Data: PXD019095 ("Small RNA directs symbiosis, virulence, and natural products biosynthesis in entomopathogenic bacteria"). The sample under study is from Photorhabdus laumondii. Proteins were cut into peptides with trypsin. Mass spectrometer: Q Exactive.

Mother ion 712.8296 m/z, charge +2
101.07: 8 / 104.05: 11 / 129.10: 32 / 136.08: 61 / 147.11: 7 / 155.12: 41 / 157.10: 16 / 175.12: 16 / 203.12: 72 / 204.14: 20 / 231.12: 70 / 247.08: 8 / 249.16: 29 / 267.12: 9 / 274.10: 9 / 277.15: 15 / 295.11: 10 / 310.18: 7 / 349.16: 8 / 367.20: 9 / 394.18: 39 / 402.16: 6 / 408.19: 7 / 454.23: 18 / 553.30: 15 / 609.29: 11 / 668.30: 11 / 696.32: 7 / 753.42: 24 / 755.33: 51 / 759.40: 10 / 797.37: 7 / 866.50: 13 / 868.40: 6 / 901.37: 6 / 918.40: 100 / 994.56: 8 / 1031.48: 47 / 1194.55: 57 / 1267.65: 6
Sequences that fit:
1) VMYLYSNSYER - high, 99%
Molecular formula: C64H93N15O20S
Theoretical neutral mass: 1423.6442 Da
Share of listed intensity explained: 67%
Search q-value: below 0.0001
Precursor neutral mass: 1423.645 Da
Order not shown by the fragments: V1-M2, N7-E10
Identified fragments: 175.12 = y1; 668.30 = y5; 755.33 = y6; 918.40 = y7; 1031.48 = y8; 1194.55 = y9; 231.12 = b2; 394.18 = b3; 901.37 = y7-NH3; 203.12 = a2; 249.16 = int YL-CO; 267.12 = int MY-CO; 277.15 = int YL; 295.11 = int MY; 408.19 = int MYL; 104.05 = immonium M; 136.08 = immonium Y